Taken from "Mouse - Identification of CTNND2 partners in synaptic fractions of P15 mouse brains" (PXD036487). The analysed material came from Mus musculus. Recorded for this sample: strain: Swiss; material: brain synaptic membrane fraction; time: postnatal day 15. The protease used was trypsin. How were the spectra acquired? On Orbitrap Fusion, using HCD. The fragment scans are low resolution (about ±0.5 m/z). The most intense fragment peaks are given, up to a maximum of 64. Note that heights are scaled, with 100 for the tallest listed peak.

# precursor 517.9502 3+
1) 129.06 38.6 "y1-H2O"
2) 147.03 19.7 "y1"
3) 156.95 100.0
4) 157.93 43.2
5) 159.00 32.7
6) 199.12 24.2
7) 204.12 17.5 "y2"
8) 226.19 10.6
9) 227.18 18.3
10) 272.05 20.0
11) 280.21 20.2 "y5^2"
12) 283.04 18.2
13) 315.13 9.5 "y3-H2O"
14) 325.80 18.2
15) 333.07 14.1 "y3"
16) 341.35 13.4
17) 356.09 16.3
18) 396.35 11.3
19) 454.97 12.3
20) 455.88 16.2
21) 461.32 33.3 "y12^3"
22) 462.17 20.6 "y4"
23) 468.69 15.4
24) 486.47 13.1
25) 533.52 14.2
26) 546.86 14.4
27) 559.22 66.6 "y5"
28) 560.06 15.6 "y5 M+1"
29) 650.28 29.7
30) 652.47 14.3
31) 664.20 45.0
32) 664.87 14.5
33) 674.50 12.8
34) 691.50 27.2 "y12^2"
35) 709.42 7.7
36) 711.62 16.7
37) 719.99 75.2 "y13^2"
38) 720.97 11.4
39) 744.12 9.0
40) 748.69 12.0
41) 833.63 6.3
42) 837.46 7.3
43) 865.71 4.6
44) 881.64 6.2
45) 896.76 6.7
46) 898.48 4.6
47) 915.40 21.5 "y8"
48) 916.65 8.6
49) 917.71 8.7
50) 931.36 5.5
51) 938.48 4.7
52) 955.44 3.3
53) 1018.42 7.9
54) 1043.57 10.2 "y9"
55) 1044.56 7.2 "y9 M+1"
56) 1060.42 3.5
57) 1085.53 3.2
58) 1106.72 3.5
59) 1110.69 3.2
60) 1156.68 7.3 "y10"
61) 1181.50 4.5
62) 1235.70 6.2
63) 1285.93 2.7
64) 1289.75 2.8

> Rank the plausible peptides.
{"IGPQLKELNPEEGK": "firm, 99%"}